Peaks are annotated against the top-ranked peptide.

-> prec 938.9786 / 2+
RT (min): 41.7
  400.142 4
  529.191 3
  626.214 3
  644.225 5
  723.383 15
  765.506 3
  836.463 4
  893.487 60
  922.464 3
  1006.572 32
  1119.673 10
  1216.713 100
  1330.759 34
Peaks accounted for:
y_6 723.383
y_7 +I 836.463
y_8 +G 893.487
y_9 +I 1006.572
y_10 +I 1119.673
y_11 +P 1216.713
y_12 +N 1330.759
b_4-H2O 400.142
b_5-H2O 529.191
b_6-NH3 644.225
Top candidate: ESNSENPIIGIYNSLAR
Reliability: 0.90
Elemental formula: C80H129N23O29 | Precursor error: +5.3 ppm | Intensity explained: 96% | Bond coverage: 7 of 16 | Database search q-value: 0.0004 | Neutral mass: 1875.943 Da | Order taken from the database: E1-E5, Y12-R17

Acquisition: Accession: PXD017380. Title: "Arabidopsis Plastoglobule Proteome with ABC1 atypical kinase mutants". The biological material was derived from Arabidopsis thaliana. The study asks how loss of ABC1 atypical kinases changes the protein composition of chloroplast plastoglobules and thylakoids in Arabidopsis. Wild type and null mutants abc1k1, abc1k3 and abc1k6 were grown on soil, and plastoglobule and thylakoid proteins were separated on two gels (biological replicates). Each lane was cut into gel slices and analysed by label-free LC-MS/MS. Sample conditions: strain: Col-0; time: 2.5 weeks growth; medium: soil, 16 hour photoperiod. Protein cleavage by trypsin. The experiment used Q Exactive as its mass spectrometer.